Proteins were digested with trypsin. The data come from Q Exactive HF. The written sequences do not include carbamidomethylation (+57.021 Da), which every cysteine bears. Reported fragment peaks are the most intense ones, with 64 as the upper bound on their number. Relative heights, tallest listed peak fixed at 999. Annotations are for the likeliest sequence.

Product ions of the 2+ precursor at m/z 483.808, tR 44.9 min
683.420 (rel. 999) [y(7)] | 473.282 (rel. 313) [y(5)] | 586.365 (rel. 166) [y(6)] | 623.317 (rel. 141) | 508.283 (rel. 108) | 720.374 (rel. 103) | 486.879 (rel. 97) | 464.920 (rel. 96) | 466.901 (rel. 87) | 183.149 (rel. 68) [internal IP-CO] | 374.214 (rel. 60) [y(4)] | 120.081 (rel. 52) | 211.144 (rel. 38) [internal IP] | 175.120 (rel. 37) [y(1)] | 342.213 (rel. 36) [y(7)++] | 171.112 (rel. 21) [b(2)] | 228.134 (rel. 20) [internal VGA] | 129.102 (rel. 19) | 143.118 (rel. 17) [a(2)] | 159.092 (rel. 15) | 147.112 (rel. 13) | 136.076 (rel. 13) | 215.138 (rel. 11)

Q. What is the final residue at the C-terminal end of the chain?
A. Arginine (R).

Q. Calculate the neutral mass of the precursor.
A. Neutral mass: 965.601 Da; formula: (m/z − 1.00728) × 2.

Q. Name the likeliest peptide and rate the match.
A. GLIPIVGAAR
Confidence: confident